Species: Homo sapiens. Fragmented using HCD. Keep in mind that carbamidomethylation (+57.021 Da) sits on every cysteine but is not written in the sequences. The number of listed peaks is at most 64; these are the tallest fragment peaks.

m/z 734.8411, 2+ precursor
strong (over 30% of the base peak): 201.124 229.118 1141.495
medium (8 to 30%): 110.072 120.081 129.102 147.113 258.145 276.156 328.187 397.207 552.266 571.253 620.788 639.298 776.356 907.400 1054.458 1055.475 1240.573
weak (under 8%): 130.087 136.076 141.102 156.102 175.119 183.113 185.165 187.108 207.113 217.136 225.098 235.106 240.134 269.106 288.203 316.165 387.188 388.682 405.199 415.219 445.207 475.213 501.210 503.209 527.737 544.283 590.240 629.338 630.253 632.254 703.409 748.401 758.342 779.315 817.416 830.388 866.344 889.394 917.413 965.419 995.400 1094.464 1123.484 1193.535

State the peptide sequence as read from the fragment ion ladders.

The neutral mass of the precursor (m/z 734.8411, 2+) is 1467.668 Da.

Beginning at water plus a proton (19.018), read the y ions from the C-terminus:
y1 147.113: +128.095 = K
y2 276.156: +129.043 = E
y3 405.199: +129.043 = E
y4 552.266: +147.067 = F
y5 639.298: +87.032 = S
y6 776.356: +137.058 = H
y7 907.400: +131.044 = M
y8 1054.458: +147.058 = F
y9 1141.495: +87.037 = S
y10 1240.573: +99.078 = V
Step from the last y ion to MH+: 228.10 = tentatively D + L/I, or E + V, or M + P, or N + N, order unknown

Reading the b ions from the N-terminus, with a proton (1.007) as the start:
b2 229.118: +228.111 = tentatively D + L/I, or E + V, or M + P, order unknown
b3 328.187: +99.069 = V
b4 415.219: +87.032 = S
b(n) 830.388: +415.169 = a gap of unknown composition
b(n) 917.413: +87.025 = S
b(n) 1193.535: +276.122 = tentatively E + F, order unknown
Whole peptide (MH+, less water) minus the last b ion: 257.13 = tentatively A + W, or E + K, or R + T, order unknown

Together the steps give <gap 228.111>VSFMHSFEEK, with each open stretch written as its mass.

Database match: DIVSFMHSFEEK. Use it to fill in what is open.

Gap 228.111 -> DI (228.111)
Its calculated mass is 1467.670 Da, and the precursor gives 1467.668.

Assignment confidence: 0.99
Labelled peaks:
y1 147.113
y2 276.156
y3 405.199
y4 552.266
y5 639.298
y6 776.356
y6^2 388.682
y7 907.400
y8 1054.458
y8^2 527.737
y9 1141.495
y9^2 571.253
y10 1240.573
y10^2 620.788
b2 229.118
b3 328.187
b4 415.219
b7 830.388
b8 917.413
b10 1193.535
y1-H2O 129.102
y1-NH3 130.087
y2-H2O 258.145
y3-H2O 387.188
y6-H2O 758.342
y7-H2O 889.394
y9-H2O 1123.484
b4-H2O 397.207
b5-H2O 544.283
a2 201.124
internal-VS 187.108
internal-SF-CO 207.113
internal-HS 225.098
internal-SF 235.106
internal-MH 269.106
internal-HSFE 501.210
internal-SFMH 503.209
imm H 110.072
imm F 120.081